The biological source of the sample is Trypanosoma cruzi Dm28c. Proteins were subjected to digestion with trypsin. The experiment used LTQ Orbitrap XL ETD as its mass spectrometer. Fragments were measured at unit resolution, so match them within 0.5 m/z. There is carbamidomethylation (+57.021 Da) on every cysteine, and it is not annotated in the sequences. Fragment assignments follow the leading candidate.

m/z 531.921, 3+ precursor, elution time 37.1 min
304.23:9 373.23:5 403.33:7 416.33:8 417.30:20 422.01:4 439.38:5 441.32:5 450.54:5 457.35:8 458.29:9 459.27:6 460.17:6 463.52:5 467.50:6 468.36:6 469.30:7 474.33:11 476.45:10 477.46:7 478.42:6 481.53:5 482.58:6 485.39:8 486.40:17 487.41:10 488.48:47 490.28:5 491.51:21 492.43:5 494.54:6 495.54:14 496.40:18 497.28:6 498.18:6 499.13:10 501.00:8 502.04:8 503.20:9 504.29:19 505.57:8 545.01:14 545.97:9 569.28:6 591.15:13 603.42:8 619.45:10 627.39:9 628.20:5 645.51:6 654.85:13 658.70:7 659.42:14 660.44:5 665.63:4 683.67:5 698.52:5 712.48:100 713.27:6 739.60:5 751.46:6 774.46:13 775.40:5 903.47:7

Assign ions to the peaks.
417.30,y7++
474.33,y4
503.20,b9++
504.29,b5
619.45,y10++
654.85,y11++
712.48,y12++

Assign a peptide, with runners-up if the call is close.
AVDAFRTDEDEAVR
Reliability: 99%